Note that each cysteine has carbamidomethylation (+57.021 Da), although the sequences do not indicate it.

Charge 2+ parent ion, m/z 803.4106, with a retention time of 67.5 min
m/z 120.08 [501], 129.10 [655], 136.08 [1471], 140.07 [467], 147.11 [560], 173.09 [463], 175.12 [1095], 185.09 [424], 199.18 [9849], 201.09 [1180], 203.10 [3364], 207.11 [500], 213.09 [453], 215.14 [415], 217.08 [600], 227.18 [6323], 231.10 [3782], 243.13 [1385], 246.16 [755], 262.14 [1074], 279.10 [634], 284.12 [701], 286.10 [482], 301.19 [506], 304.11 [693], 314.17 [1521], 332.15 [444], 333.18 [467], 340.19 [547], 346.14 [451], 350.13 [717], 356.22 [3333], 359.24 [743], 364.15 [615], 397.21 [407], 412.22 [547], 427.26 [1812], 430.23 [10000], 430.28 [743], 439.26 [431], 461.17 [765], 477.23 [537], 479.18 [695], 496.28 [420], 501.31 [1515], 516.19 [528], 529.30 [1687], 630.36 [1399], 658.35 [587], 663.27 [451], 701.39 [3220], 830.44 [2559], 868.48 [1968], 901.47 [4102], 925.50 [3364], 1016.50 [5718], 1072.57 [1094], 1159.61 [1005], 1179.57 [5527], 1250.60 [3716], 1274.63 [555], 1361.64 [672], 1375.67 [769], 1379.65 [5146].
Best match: IIEAYDAEAEAALAR
Certainty: almost certain, 99%
Formula: C70H112N18O25
Calculated monoisotopic mass: 1604.8046 Da
Bonds covered: 13 of 14
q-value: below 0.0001
Species: Paracoccus denitrificans
Measured neutral mass: 1604.807 Da
Order not fixed by the main ion series: none
Assignments: 136.08 -> Imm-Y | 173.09 -> internal EA-CO | 175.12 -> y1 | 199.18 -> a2 | 201.09 -> internal EA | 215.14 -> internal IE-CO | 227.18 -> b2 | 243.13 -> internal IE | 246.16 -> y2 | 279.10 -> internal YD | 314.17 -> internal IEA | 346.14 -> internal EAY-H2O | 350.13 -> internal AYD | 356.22 -> b3 | 359.24 -> y3 | 364.15 -> internal EAY | 427.26 -> b4 | 430.28 -> y4 | 477.23 -> internal IEAY | 479.18 -> internal EAYD | 501.31 -> y5 | 630.36 -> y6 | 701.39 -> y7 | 830.44 -> y8 | 901.47 -> y9 | 1016.50 -> y10 | 1179.57 -> y11 | 1250.60 -> y12 | 1361.64 -> y13-H2O | 1379.65 -> y13

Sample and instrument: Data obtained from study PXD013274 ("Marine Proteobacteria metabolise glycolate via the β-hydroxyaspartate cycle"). In terms of species, the sample is from Paracoccus denitrificans PD1222. Proteins were cut into peptides with trypsin. Acquisition instrument: Q Exactive.